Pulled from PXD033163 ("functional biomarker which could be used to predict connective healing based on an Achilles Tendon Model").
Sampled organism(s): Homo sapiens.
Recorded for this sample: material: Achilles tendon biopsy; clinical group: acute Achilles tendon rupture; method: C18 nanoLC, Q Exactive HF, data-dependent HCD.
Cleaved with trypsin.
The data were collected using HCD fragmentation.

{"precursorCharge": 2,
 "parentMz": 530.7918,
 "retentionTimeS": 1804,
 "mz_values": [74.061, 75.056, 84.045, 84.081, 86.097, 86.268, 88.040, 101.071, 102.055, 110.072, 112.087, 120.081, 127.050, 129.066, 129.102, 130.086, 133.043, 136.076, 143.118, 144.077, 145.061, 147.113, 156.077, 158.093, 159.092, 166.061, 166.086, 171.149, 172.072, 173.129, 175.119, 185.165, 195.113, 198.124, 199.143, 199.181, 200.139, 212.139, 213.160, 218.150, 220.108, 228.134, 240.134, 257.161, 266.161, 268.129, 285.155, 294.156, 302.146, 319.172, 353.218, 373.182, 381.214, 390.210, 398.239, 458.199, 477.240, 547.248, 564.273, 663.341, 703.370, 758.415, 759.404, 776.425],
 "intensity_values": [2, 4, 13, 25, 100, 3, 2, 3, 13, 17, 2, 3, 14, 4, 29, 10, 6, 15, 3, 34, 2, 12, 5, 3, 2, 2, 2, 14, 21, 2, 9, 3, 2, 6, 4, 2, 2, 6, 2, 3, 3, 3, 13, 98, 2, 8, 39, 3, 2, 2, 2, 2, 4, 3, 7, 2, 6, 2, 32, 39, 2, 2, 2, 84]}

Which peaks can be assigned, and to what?
175.119,y1 +R
319.172,y3 +GS
390.210,y4 +A
477.240,y5 +S
564.273,y6 +S
663.341,y7 +V
776.425,y8 +L
172.072,b1 +(cam)-N
285.155,b2 +I
398.239,b3 +L
158.093,y1-NH3
302.146,y3-NH3
373.182,y4-NH3
547.248,y6-NH3
758.415,y8-H2O
759.404,y8-NH3
268.129,b2-NH3
381.214,b3-NH3
144.077,a1
257.161,a2
101.071,int. AG-CO
127.050,int. GS-H2O
129.066,int. AG
145.061,int. GS
185.165,int. LV-CO
213.160,int. LV
86.097,immonium L/I
112.087,immonium R-NH3

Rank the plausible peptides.
1. (cam)-NILVSSAGSR | 85%

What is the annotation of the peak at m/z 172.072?
The peak at m/z 172.072 is assigned to b1, which represents the first residue (N), charge 1+.

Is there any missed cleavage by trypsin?
None.

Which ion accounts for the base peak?
m/z 86.097: immonium L/I, the immonium ion of leucine or isoleucine.

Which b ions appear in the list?
b1, b2 and b3.